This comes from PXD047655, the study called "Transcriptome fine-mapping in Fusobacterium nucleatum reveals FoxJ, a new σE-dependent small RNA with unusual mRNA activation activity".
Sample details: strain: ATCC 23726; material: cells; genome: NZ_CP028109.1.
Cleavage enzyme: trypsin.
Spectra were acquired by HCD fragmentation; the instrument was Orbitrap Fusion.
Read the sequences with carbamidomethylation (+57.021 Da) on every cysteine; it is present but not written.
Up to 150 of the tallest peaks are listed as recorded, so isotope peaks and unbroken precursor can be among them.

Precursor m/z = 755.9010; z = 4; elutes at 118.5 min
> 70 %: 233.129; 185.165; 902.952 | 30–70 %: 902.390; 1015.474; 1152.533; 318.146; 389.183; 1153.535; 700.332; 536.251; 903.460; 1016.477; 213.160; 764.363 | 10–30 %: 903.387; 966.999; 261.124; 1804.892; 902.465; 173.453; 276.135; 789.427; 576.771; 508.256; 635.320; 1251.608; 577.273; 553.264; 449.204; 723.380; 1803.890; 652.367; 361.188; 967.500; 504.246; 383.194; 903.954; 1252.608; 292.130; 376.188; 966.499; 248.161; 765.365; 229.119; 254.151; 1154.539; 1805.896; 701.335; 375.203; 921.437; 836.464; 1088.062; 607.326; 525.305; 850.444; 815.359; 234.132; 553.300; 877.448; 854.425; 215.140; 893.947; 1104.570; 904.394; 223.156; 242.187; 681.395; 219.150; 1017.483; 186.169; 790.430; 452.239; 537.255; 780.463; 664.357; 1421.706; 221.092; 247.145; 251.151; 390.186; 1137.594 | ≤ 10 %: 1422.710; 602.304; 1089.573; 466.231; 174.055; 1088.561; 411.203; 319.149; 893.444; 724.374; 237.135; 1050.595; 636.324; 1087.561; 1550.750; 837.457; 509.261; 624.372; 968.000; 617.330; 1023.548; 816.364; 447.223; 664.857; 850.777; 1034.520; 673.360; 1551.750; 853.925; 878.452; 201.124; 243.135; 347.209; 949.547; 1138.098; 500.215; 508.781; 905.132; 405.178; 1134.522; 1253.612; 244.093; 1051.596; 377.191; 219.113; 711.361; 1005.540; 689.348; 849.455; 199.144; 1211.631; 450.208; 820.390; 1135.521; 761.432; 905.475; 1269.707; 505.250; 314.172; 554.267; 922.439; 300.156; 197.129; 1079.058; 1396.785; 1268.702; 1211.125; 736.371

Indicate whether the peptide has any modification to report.
Modified: yes (dioxidation on W25).

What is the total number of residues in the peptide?
Peptide length = 27 residues.

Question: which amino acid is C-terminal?
The residue is lysine (K).

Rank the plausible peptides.
VLPYGAFVEIKPGVEGLVHISDFSW(diox)TK
Est. probability: 90%

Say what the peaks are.
a(2) at 185.165, a(2) iso1 at 186.169, b(2) at 213.160, y(2) at 248.161, int PGV at 254.151, int GAF at 276.135, int YGA at 292.130, int EGL at 300.156, int PYG at 318.146, int PYG iso1 at 319.149, int GAFV at 375.203, int FVE at 376.188, int FVE iso1 at 377.191, int PGVE at 383.194, int PYGA at 389.183, int PYGA iso1 at 390.186, int AFVE at 447.223, y(3)-NH3 at 449.204, y(3)-NH3 iso1 at 450.208, y(3) at 466.231, int PYGAF at 536.251, int PYGAF iso1 at 537.255, y(4) at 553.264, int PGVEGL at 553.300, y(4) iso1 at 554.267, y(9)++ at 576.771, y(9)++ iso1 at 577.273, int PYGAFV at 635.320, int PYGAFV iso1 at 636.324, y(5) at 700.332, y(5) iso1 at 701.335, y(12)++ at 711.361, y(6) at 815.359, y(6) iso1 at 816.364, y(15)++ at 853.925, y(15)++ iso1 at 854.425, y(16)-H2O++ at 893.444, y(16)-H2O++ iso1 at 893.947, y(7) at 902.390, y(7) iso1 at 903.387, y(7) iso2 at 904.394, y(17)++ at 966.499, y(17)++ iso1 at 966.999, y(17)++ iso2 at 967.500, y(17)++ iso3 at 968.000, y(8) at 1015.474, y(8) iso1 at 1016.477, y(8) iso2 at 1017.483, y(19)-NH3++ at 1079.058, y(19)++ at 1087.561, y(19)++ iso1 at 1088.062, y(19)++ iso2 at 1088.561, y(9)-H2O at 1134.522, y(9)-H2O iso1 at 1135.521, y(9) at 1152.533, y(9) iso1 at 1153.535, y(9) iso2 at 1154.539, y(10) at 1251.608, y(10) iso1 at 1252.608, y(10) iso2 at 1253.612, y(12) at 1421.706, y(12) iso1 at 1422.710, y(13) at 1550.750, y(13) iso1 at 1551.750, y(16) at 1803.890, y(16) iso1 at 1804.892, y(16) iso2 at 1805.896

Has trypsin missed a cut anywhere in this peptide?
Zero.

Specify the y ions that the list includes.
y2, y3, y4, y5, y6, y7, y8, y9, y10, y12, y13, y15, y16, y17 and y19.

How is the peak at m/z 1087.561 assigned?
The peak at m/z 1087.561 comes from y(19)++, that is, the last 19 residues (EIKPGVEGLVHISDFSWTK), charge 2+.